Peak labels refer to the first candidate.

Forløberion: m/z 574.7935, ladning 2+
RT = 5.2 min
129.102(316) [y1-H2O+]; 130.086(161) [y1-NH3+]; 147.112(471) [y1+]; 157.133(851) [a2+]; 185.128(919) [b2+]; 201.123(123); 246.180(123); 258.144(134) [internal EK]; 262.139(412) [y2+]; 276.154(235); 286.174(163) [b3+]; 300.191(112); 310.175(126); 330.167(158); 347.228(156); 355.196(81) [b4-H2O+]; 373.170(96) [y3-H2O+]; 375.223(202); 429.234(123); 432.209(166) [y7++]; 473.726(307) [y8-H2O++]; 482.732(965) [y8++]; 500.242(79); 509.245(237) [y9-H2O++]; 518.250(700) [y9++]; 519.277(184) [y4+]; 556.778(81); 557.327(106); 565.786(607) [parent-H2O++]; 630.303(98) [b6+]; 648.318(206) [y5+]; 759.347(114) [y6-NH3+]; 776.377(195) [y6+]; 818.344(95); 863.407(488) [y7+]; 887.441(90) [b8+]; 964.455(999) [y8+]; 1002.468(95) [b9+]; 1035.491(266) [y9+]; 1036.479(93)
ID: LATSQEKEDK, probability 99%
Mods: none
Error: +0.3 ppm
Intensity explained: 84%
Bonds covered: 8 of 9
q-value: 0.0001
Protein: tripeptidyl-peptidase II (AXG93_2415s1050, A0A176VXA7)
Residues: 1134-1143
Taxon: Marchantia polymorpha
Neutral mass: 1147.572 Da
Stretches of unproven order: K7-E8

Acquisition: The specimen is from Marchantia polymorpha. Conditions of this sample: run type: fraction series; material: thallus with rhizoids; pooled conditions: Tak-1, Tak-2, Mpfer-1, Mpmri-1; extract: strong cation exchange fractionation; fraction: SCX fraction 5. Cleaved with trypsin. Instrument: Q Exactive Plus, HCD.